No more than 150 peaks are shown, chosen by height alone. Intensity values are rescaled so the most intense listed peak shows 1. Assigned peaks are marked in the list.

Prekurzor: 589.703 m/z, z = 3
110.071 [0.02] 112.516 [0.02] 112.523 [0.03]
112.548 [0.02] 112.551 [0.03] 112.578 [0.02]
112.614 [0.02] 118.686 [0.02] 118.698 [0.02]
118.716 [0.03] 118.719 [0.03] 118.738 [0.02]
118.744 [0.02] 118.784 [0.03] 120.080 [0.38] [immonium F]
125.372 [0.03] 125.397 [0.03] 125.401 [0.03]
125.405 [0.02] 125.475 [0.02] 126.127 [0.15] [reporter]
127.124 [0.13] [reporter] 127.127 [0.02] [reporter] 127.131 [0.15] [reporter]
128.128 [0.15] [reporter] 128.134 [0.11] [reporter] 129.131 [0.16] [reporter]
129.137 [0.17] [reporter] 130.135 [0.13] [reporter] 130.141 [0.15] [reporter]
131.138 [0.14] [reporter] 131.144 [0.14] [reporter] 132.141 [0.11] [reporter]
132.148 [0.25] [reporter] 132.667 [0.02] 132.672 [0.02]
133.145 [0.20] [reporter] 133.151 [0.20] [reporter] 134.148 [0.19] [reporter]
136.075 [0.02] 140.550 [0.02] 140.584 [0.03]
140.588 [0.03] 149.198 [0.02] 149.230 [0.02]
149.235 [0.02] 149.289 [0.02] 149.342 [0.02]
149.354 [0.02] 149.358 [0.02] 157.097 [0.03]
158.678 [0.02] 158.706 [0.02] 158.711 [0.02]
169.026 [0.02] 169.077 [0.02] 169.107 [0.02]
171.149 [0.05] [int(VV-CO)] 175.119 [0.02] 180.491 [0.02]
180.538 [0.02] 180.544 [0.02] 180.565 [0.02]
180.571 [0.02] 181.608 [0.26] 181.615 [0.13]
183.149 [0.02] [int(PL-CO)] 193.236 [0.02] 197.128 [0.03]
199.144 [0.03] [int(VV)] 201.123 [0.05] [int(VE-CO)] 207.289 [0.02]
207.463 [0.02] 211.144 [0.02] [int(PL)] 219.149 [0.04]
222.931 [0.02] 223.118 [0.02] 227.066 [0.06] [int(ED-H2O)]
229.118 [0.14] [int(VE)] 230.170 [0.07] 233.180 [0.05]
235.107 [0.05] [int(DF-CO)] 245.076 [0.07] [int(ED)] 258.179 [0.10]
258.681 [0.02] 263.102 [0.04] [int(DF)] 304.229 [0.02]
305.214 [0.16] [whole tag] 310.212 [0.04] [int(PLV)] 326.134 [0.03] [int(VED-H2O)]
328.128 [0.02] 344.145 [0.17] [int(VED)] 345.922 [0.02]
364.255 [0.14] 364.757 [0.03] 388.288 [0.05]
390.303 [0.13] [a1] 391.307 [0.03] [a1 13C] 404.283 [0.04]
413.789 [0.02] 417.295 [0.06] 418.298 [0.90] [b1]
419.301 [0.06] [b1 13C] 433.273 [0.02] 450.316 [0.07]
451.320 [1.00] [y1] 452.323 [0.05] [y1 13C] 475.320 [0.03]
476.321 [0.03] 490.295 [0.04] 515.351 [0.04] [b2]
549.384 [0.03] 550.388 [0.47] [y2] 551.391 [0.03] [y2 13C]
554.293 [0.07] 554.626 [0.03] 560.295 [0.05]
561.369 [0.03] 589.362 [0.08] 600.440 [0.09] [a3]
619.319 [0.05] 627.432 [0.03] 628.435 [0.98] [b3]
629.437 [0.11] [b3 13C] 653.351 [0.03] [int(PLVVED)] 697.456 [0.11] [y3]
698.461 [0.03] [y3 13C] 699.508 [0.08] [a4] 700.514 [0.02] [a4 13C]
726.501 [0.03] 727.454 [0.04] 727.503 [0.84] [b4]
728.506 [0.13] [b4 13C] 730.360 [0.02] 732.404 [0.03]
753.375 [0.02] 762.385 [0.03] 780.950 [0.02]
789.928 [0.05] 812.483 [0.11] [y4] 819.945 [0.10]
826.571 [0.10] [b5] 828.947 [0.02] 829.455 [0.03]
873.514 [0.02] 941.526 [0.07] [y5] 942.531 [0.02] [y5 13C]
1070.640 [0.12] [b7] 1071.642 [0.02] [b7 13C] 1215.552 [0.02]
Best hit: [+304.2071]-LPLVVEDFVK[+304.2071] (very strong)
PTMs: a TMTpro tag on the N-terminus and a TMTpro tag on K10 | Theoretical neutral mass: 1766.0839 Da | Matched intensity: 75% | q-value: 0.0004 | Organism: Homo sapiens

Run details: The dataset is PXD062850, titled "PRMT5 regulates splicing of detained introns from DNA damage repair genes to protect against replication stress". Sampled organism(s): Homo sapiens. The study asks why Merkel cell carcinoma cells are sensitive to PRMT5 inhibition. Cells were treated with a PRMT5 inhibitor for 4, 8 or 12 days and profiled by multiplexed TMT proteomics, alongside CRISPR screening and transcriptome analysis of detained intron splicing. Sample details: material: Merkel cell carcinoma cells. Protease: trypsin. Spectra from Orbitrap Eclipse, fragmentation method HCD.